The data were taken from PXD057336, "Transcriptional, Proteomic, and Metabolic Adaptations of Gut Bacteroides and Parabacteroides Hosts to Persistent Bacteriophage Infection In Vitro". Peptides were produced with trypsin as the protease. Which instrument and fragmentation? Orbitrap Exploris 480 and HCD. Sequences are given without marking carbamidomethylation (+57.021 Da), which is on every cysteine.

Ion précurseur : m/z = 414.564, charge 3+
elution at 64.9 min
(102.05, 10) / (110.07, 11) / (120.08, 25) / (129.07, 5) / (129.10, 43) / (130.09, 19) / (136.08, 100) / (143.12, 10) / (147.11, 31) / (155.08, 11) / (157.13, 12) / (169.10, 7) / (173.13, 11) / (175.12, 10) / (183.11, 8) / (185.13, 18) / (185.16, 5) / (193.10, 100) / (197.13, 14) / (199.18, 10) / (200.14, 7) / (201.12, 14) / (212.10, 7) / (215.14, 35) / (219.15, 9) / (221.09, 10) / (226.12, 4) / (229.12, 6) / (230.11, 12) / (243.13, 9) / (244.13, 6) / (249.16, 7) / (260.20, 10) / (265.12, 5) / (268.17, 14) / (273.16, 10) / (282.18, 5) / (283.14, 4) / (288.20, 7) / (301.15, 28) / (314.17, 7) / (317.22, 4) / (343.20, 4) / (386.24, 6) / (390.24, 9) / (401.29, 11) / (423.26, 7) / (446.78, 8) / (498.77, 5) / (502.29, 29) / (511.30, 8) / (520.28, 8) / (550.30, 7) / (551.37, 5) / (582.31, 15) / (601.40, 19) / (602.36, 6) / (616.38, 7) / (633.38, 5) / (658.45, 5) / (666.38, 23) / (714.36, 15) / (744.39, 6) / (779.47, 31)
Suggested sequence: GYEIIDKYIK (0.99)
PTMs: none
Elemental formula: C59H92N12O17
Matched intensity: 56%
Bonds covered: 7 of 9
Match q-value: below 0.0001
Matched peaks: 147.11 is y(1) | 260.20 is y(2) | 423.26 is y(3) | 666.38 is y(5) | 779.47 is y(6) | 390.24 is y(6)++ | 446.78 is y(7)++ | 511.30 is y(8)++ | 221.09 is b(2) | 129.10 is y(1)-H2O | 130.09 is y(1)-NH3 | 502.29 is y(8)-H2O++ | 193.10 is a(2) | 201.12 is ID-CO internal | 215.14 is EI-CO internal | 229.12 is ID internal | 243.13 is EI internal | 244.13 is DK internal | 520.28 is IDKY internal | 102.05 is immonium E | 136.08 is immonium Y